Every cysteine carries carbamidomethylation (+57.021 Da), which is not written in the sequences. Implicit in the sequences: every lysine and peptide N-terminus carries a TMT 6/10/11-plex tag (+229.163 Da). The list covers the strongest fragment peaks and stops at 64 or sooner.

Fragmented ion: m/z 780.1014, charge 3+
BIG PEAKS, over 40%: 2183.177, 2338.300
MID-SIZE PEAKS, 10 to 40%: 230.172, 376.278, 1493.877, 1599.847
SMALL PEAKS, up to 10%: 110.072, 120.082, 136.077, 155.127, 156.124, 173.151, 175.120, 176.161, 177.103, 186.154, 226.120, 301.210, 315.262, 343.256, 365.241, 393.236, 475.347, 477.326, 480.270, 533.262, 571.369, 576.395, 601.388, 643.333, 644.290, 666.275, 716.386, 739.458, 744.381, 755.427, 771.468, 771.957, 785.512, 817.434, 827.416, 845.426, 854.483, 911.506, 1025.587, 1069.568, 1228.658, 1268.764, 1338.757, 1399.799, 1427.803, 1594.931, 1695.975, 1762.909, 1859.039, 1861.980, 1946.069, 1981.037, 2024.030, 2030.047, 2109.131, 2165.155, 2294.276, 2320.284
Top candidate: YSYTTPQKGDYVTK
P(correct): 0.99
Theoretical neutral mass: 2337.2825 Da
Backbone bonds with an ion: 12 of 13
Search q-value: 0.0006
From protein: Hypothetical membrane associated protein (H16_B2395, Q0JYJ7)
Protein's organism: Cupriavidus necator
Observed mass: 2337.282 Da
Order not fixed by the main ion series: P6-Q7
Explained peaks:
m/z 136.077: imm Y
m/z 230.172: whole tag
m/z 365.241: a1
m/z 376.278: y1
m/z 393.236: b1
m/z 477.326: y2
m/z 480.270: b2
m/z 576.395: y3
m/z 643.333: b3
m/z 716.386: a4
m/z 739.458: y4
m/z 744.381: b4
m/z 755.427: int. PQKGD
m/z 817.434: a5
m/z 827.416: b5-H2O
m/z 845.426: b5
m/z 854.483: y5
m/z 911.506: y6
m/z 1268.764: y7
m/z 1399.799: a8
m/z 1427.803: b8
m/z 1493.877: y9
m/z 1594.931: y10
m/z 1599.847: b10
m/z 1695.975: y11
m/z 1762.909: b11
m/z 1859.039: y12
m/z 1861.980: b12
m/z 1946.069: y13
m/z 2338.300: precursor

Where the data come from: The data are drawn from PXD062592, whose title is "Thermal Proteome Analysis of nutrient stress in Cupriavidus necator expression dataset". The sample was sourced from Cupriavidus necator H16. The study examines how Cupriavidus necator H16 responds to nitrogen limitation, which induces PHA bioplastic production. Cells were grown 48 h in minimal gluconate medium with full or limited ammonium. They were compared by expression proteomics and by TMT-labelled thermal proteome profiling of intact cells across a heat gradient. Experimental condition: strain: H16; material: cells. The proteins underwent trypsin digestion. Acquisition was done on Q Exactive. Fragments with a clear isotope pattern were recalculated as singly charged ions.